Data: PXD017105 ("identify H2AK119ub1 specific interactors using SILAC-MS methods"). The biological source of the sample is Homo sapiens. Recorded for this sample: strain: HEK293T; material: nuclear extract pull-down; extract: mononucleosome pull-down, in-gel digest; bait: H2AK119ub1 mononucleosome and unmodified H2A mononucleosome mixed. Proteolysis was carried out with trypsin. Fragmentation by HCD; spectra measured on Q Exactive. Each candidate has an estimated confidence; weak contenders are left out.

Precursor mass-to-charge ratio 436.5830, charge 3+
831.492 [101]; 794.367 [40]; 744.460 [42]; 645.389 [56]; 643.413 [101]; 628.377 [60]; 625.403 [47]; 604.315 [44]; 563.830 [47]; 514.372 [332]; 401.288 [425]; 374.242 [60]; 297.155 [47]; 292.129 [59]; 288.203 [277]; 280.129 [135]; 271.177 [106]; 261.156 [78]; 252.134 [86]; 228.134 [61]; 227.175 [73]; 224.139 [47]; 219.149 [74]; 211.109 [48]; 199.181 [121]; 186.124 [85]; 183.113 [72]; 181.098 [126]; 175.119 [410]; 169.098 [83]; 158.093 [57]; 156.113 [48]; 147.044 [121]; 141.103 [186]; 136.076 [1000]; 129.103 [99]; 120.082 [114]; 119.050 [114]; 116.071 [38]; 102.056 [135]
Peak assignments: 175.119 (y1), 288.203 (y2), 401.288 (y3), 514.372 (y4), 643.413 (y5), 744.460 (y6), 831.492 (y7), 292.129 (b2), 794.367 (b6), 158.093 (y1-NH3), 271.177 (y2-NH3), 625.403 (y5-H2O), 563.830 (y9-H2O++), 199.181 (int. LL-CO), 227.175 (int. LL), 102.056 (E immonium), 136.076 (Y immonium)
Top candidate: YQK[+57.0215]STELLIR
Estimated confidence: 55%
Could also be: [+57.0215]-YQKSTELLIR [35%]
Positional isomers that this scan does not fully resolve.
Observed mass: 1306.727 Da